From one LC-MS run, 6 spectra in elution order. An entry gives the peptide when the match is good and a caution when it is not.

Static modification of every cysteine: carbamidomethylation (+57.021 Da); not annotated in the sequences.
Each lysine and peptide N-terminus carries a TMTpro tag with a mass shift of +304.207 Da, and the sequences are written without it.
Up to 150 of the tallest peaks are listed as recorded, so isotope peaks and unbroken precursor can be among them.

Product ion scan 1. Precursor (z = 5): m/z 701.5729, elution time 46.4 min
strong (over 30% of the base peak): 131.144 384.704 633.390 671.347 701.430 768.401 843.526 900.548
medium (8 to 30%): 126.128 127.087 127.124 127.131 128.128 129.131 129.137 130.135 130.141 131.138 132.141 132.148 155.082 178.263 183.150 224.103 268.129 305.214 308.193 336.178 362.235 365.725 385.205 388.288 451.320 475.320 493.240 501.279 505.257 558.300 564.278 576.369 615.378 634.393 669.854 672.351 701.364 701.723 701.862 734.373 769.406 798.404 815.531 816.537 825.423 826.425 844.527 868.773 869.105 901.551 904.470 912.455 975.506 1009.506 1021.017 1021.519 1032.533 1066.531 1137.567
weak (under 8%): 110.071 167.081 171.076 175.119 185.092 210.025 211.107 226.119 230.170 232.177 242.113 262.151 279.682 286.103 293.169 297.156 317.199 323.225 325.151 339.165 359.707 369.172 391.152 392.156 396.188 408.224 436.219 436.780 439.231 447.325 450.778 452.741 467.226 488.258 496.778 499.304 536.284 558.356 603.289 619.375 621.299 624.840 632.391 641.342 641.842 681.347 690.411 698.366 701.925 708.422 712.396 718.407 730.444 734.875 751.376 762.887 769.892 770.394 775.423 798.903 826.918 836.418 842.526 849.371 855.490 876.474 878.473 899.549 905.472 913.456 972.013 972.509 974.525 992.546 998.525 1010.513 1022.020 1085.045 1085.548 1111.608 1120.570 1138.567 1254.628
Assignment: GLTGPIGPP[+15.9949]GPAGAP[+15.9949]GDKGEAGPSGPP[+15.9949]GPTGAR
Reliability: 65%
Next best: something unlisted (35%)
Peak assignments: 126.128 (tag reporter); 127.087 (internal GP-CO); 127.124 (tag reporter); 127.131 (tag reporter); 128.128 (tag reporter); 129.131 (tag reporter); 129.137 (tag reporter); 130.135 (tag reporter); 130.141 (tag reporter); 131.138 (tag reporter); 131.144 (tag reporter); 132.141 (tag reporter); 132.148 (tag reporter); 155.082 (internal GP); 171.076 (internal P[+15.9949]G); 175.119 (y1); 185.092 (internal AP[+15.9949]); 211.107 (internal PP[+15.9949]); 226.119 (internal GPA); 242.113 (internal GAP[+15.9949]); 268.129 (internal GPP[+15.9949]); 286.103 (internal P[+15.9949]GD); 297.156 (internal PAGA); 305.214 (tag ion); 325.151 (internal GPP[+15.9949]G); 336.178 (y7 2+); 339.165 (internal P[+15.9949]GPA); 362.235 (b1); 384.704 (y8 2+); 385.205 (y8 2+ isotope); 396.188 (internal P[+15.9949]GPAG); 436.219 (internal PP[+15.9949]GPA); 447.325 (a2); 467.226 (internal P[+15.9949]GPAGA); 475.320 (b2); 493.240 (internal PP[+15.9949]GPAG); 501.279 (y5); 505.257 (y11 2+); 558.300 (y6); 558.356 (b3-H2O); 576.369 (b3); 615.378 (b4-H2O); 619.375 (internal KGE); 633.390 (b4); 634.393 (b4 isotope); 671.347 (y7); 672.351 (y7 isotope); 690.411 (internal KGEA); 718.407 (internal P[+15.9949]GDK); 730.444 (b5); 751.376 (y8-NH3); 768.401 (y8); 769.406 (y8 isotope); 775.423 (internal P[+15.9949]GDKG); 815.531 (a6); 816.537 (a6 isotope); 825.423 (y9); 826.425 (y9 isotope); 836.418 (y25 3+); 843.526 (b6); 844.527 (b6 isotope); 868.773 (y26 3+); 869.105 (y26 3+ isotope); 878.473 (y16 2+); 900.548 (b7); 901.551 (b7 isotope); 904.470 (internal P[+15.9949]GDKGE); 905.472 (internal P[+15.9949]GDKGE isotope); 912.455 (y10); 913.456 (y10 isotope); 1009.506 (y11); 1010.513 (y11 isotope); 1021.017 (y19 2+); 1021.519 (y19 2+ isotope); 1022.020 (y19 2+ 2nd isotope); 1066.531 (y12); 1085.045 (y21 2+); 1085.548 (y21 2+ isotope); 1120.570 (y22 2+); 1137.567 (y13); 1138.567 (y13 isotope)

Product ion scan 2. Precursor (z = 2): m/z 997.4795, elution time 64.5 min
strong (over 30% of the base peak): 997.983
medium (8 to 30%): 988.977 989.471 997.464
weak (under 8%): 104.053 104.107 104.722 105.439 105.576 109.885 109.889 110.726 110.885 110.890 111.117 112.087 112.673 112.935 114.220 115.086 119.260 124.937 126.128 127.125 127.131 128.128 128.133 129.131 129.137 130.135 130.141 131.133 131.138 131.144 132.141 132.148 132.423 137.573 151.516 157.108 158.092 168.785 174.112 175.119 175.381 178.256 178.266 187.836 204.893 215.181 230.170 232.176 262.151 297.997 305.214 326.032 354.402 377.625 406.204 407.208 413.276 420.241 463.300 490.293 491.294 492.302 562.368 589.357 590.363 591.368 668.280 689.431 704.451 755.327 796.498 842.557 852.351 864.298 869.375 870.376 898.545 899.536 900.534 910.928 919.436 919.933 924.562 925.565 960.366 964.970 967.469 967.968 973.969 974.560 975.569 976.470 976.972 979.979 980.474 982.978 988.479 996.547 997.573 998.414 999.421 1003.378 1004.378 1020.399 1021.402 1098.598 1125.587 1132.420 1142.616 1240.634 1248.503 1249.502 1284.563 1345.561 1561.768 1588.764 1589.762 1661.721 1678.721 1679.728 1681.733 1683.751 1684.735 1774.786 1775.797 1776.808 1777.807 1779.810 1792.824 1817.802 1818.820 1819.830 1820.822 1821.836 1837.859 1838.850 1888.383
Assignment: WVVIGDENYGEGSSR with a sodium ion in place of a proton (+21.982 Da) (unlocalised)
Reliability: 90%
Peak assignments: 112.087 (imm(R-NH3)); 126.128 (tag reporter); 127.125 (tag reporter); 127.131 (tag reporter); 128.128 (tag reporter); 128.133 (tag reporter); 129.131 (tag reporter); 129.137 (tag reporter); 130.135 (tag reporter); 130.141 (tag reporter); 131.133 (tag reporter); 131.138 (tag reporter); 131.144 (tag reporter); 132.141 (tag reporter); 132.148 (tag reporter); 157.108 (y1-H2O); 158.092 (y1-NH3); 175.119 (y1); 262.151 (y2); 305.214 (tag ion); 406.204 (y4); 407.208 (y4 isotope); 463.300 (a1); 491.294 (b1); 492.302 (b1 isotope); 562.368 (a2); 590.363 (b2); 591.368 (b2 isotope); 689.431 (b3); 755.327 (y7); 852.351 (y8-NH3); 869.375 (y8); 870.376 (y8 isotope); 974.560 (b6); 975.569 (b6 isotope); 988.479 (prec-H2O 2+); 988.977 (prec-NH3 2+); 989.471 (prec-NH3 2+ isotope); 1003.378 (y9-NH3); 1004.378 (y9-NH3 isotope); 1020.399 (y9); 1125.587 (b7); 1588.764 (b11); 1589.762 (b11 isotope)

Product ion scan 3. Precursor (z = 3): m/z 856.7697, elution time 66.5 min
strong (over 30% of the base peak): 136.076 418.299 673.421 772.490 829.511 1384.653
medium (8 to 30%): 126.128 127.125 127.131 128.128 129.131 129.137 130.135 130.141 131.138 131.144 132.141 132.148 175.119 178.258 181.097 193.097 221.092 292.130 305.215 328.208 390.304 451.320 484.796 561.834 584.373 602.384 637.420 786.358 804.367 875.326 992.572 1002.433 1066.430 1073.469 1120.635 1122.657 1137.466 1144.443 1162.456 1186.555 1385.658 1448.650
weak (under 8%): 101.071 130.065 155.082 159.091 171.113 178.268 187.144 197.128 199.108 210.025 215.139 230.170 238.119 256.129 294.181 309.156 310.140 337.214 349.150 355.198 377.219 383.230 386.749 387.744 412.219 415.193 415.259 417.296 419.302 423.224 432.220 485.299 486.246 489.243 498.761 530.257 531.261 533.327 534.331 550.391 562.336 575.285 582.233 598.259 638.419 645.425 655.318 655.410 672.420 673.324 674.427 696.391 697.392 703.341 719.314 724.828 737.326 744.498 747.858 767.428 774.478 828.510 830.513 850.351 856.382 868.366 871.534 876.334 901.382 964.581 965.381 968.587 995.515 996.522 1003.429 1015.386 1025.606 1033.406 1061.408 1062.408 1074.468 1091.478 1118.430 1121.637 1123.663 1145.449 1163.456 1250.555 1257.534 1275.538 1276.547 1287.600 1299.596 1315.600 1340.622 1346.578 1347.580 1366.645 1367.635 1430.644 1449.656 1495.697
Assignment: no peptide assigned

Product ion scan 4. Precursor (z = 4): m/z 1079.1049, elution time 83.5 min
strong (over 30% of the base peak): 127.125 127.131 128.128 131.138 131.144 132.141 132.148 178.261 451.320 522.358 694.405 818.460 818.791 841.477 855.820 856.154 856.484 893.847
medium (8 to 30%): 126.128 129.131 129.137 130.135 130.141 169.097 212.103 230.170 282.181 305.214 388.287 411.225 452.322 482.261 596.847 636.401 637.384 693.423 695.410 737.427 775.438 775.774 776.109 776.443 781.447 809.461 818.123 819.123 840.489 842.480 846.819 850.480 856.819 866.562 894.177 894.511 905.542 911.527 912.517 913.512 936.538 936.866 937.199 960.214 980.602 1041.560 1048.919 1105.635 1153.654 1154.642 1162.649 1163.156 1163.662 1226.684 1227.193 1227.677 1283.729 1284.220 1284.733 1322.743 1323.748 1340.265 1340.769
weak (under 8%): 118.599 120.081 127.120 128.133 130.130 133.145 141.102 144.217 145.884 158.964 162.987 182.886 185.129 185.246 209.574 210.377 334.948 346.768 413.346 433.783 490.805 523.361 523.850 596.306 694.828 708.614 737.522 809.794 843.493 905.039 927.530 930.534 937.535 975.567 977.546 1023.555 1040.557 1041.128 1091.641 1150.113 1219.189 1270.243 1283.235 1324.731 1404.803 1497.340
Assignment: KENPN[+0.9840]ANKGTLEDQIIQANPALEAFGNAK
Reliability: 65%
Next best: KENPNANKGTLEDQIIQANPALEAFGN[+0.9840]AK (25%); KENPNAN[+0.9840]KGTLEDQIIQANPALEAFGNAK (5%)
The fragments leave the site open.
Peak assignments (top candidate): 120.081 (imm(F)); 126.128 (tag reporter); 127.120 (tag reporter); 127.125 (tag reporter); 127.131 (tag reporter); 128.128 (tag reporter); 128.133 (tag reporter); 129.131 (tag reporter); 129.137 (tag reporter); 130.130 (tag reporter); 130.135 (tag reporter); 130.141 (tag reporter); 131.138 (tag reporter); 131.144 (tag reporter); 132.141 (tag reporter); 132.148 (tag reporter); 133.145 (tag reporter); 141.102 (internal PA-CO); 169.097 (internal PA); 185.129 (internal AL); 212.103 (internal NP); 282.181 (internal PAL); 305.214 (tag ion); 411.225 (internal PALE); 433.783 (b2 2+); 451.320 (y1); 452.322 (y1 isotope); 482.261 (internal PALEA); 490.805 (b3 2+); 522.358 (y2); 523.361 (y2 isotope); 596.847 (b5 2+); 636.401 (y3); 693.423 (y4); 694.405 (b11 3+); 737.427 (b12 3+); 737.522 (b1); 775.774 (b13 3+); 776.109 (b13 3+ isotope); 776.443 (b13 3+ 2nd isotope); 818.460 (b14 3+); 818.791 (b14 3+ isotope); 819.123 (b14 3+ 2nd isotope); 840.489 (y5); 866.562 (b2); 893.847 (b16 3+); 894.177 (b16 3+ isotope); 894.511 (b16 3+ 2nd isotope); 905.542 (b8 2+); 911.527 (y6); 936.538 (b17 3+); 936.866 (b17 3+ isotope); 937.199 (b17 3+ 2nd isotope); 937.535 (b17 3+ 3rd isotope); 960.214 (b18 3+); 975.567 (b10-H2O 2+); 980.602 (b3); 1023.555 (y7-NH3); 1040.557 (y7); 1041.128 (b11 2+); 1105.635 (b12 2+); 1153.654 (y8); 1154.642 (b13-NH3 2+); 1163.156 (b13 2+); 1163.662 (b13 2+ isotope); 1226.684 (b26 3+); 1227.193 (b14 2+); 1283.729 (b15 2+); 1284.220 (b15 2+ isotope); 1284.733 (b15 2+ 2nd isotope); 1340.265 (b16 2+); 1340.769 (b16 2+ isotope)

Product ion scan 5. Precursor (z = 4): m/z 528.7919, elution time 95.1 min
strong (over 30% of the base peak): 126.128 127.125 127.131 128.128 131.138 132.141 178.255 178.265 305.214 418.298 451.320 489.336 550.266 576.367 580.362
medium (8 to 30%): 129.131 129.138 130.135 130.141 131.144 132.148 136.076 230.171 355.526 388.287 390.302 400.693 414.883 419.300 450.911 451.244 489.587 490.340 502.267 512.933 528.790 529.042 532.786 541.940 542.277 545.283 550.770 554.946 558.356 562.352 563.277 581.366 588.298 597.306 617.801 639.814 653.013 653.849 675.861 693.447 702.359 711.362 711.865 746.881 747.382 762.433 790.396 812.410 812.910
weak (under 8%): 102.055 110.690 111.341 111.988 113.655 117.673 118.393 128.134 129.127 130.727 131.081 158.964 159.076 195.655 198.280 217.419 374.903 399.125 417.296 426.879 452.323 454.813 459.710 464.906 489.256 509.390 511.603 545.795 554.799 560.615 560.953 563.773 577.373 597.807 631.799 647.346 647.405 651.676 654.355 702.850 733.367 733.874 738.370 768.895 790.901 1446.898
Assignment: LASADIETYLLEK with a calcium ion in place of two protons (+37.947 Da) (unlocalised)
Reliability: 90%
Peak assignments: 102.055 (imm(E)); 126.128 (tag reporter); 127.125 (tag reporter); 127.131 (tag reporter); 128.128 (tag reporter); 128.134 (tag reporter); 129.127 (tag reporter); 129.131 (tag reporter); 129.138 (tag reporter); 130.135 (tag reporter); 130.141 (tag reporter); 131.081 (internal AS-CO); 131.138 (tag reporter); 131.144 (tag reporter); 132.141 (tag reporter); 132.148 (tag reporter); 136.076 (imm(Y)); 159.076 (internal AS); 305.214 (tag ion); 390.302 (a1); 418.298 (b1); 419.300 (b1 isotope); 451.320 (y1); 452.323 (y1 isotope); 489.336 (b2); 490.340 (b2 isotope); 528.790 (prec 4+); 529.042 (prec 4+ isotope); 558.356 (b3-H2O); 562.352 (y2-H2O); 576.367 (b3); 577.373 (b3 isotope); 580.362 (y2); 581.366 (y2 isotope); 647.405 (b4); 675.861 (y8 2+); 693.447 (y3); 762.433 (b5); 768.895 (y10 2+); 812.410 (y11 2+); 812.910 (y11 2+ isotope)

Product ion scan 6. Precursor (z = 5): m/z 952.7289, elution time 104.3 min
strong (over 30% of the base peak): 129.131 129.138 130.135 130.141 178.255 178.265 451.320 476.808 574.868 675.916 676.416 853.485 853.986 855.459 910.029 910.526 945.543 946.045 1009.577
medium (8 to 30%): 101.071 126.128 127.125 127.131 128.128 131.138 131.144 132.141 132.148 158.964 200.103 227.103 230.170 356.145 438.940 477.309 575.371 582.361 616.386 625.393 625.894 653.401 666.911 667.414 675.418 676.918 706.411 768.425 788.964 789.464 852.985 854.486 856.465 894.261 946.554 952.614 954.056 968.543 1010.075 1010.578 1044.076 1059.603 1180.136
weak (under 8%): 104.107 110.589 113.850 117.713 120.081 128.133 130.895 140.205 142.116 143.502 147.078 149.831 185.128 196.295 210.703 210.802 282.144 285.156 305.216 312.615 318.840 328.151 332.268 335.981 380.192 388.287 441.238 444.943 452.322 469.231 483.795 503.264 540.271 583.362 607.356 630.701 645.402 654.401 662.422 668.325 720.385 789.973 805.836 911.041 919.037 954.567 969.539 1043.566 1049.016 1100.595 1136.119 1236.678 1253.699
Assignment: QSKPVTTPEEIAQVATISAN[+0.9840]GDKDIGNIISDAMK
Reliability: 70%
Next best: QSKPVTTPEEIAQVATISANGDKDIGN[+0.9840]IISDAMK (25%)
The fragments leave the site open.
Peak assignments (top candidate): 101.071 (imm(Q)); 126.128 (tag reporter); 127.125 (tag reporter); 127.131 (tag reporter); 128.128 (tag reporter); 128.133 (tag reporter); 129.131 (tag reporter); 129.138 (tag reporter); 130.135 (tag reporter); 130.141 (tag reporter); 131.138 (tag reporter); 131.144 (tag reporter); 132.141 (tag reporter); 132.148 (tag reporter); 185.128 (internal IA); 200.103 (internal AQ); 227.103 (internal PE); 285.156 (internal IGN); 305.216 (tag ion); 328.151 (internal TPE); 356.145 (internal PEE); 451.320 (y1); 452.322 (y1 isotope); 469.231 (internal PEEI); 476.808 (b3 2+); 477.309 (b3 2+ isotope); 540.271 (internal PEEIA); 574.868 (b5 2+); 575.371 (b5 2+ isotope); 582.361 (y2); 583.362 (y2 isotope); 616.386 (b6-H2O 2+); 625.393 (b6 2+); 625.894 (b6 2+ isotope); 653.401 (y3); 654.401 (y3 isotope); 666.911 (b7-H2O 2+); 667.414 (b7-H2O 2+ isotope); 668.325 (internal PEEIAQ); 675.916 (b7 2+); 676.416 (b7 2+ isotope); 676.918 (b7 2+ 2nd isotope); 720.385 (internal N[+0.9840]GDK); 768.425 (y4); 788.964 (b9 2+); 789.464 (b9 2+ isotope); 789.973 (b9 2+ 2nd isotope); 853.485 (b10 2+); 853.986 (b10 2+ isotope); 854.486 (b10 2+ 2nd isotope); 855.459 (y5); 856.465 (y5 isotope); 910.029 (b11 2+); 910.526 (b11 2+ isotope); 945.543 (b12 2+); 946.045 (b12 2+ isotope); 946.554 (b12 2+ 2nd isotope); 968.543 (y6); 969.539 (y6 isotope); 1009.577 (b13 2+); 1010.075 (b13 2+ isotope); 1010.578 (b13 2+ 2nd isotope); 1100.595 (y15 2+); 1136.119 (y16 2+)

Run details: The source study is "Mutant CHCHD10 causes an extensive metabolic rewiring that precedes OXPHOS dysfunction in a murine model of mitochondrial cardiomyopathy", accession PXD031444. Sample origin: Mus musculus. Digested with trypsin. Which instrument and fragmentation? Orbitrap Fusion Lumos and HCD.